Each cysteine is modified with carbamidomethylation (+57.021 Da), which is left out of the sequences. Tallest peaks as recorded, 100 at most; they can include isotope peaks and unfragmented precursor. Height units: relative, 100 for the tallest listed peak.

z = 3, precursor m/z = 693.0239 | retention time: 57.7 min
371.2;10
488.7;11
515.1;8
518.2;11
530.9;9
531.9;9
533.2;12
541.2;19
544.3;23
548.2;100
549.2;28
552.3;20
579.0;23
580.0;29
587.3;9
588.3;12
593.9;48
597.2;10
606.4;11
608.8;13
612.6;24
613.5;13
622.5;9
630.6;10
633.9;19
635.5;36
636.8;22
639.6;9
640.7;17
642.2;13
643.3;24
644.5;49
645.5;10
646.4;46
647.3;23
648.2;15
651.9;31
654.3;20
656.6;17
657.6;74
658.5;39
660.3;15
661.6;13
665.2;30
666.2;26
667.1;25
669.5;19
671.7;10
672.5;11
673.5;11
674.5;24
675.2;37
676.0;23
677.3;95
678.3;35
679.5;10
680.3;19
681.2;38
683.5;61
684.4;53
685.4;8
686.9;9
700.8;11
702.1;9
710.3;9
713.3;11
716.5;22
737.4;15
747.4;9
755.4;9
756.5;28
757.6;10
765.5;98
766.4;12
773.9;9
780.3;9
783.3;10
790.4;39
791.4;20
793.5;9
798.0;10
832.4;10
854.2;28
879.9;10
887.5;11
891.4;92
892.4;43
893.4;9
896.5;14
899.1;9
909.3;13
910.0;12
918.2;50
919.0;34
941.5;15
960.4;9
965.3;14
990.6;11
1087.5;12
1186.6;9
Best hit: LEQFKPSEQVTLEPFER 99%
Elemental formula: C94H145N23O30; Calculated monoisotopic mass: 2076.0528 Da; Precursor mass error: -1.4 ppm; Share of listed intensity explained: 42%; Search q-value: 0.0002; Observed mass: 2076.050 Da; Stretches of unproven order: L1-E2, P6-Q9, P14-F15, E16-R17
Peaks accounted for: [(548.2, "y4+"), (677.3, "y5+"), (790.4, "y6+"), (891.4, "y7+"), (716.5, "y12++"), (780.3, "y13++"), (854.2, "y14++"), (918.2, "y15++"), (371.2, "b3+"), (518.2, "b4+"), (646.4, "b5+"), (1087.5, "b9+"), (544.3, "b9++"), (1186.6, "b10+"), (593.9, "b10++"), (644.5, "b11++"), (700.8, "b12++"), (765.5, "b13++"), (887.5, "b15++"), (635.5, "b11-H2O++"), (549.2, "y4+ isotope"), (647.3, "b5+ isotope"), (678.3, "y5+ isotope"), (791.4, "y6+ isotope"), (892.4, "y7+ isotope")]

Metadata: The digestion used trypsin. Fragmentation was done with CID. The fragment scans are low resolution (about ±0.5 m/z).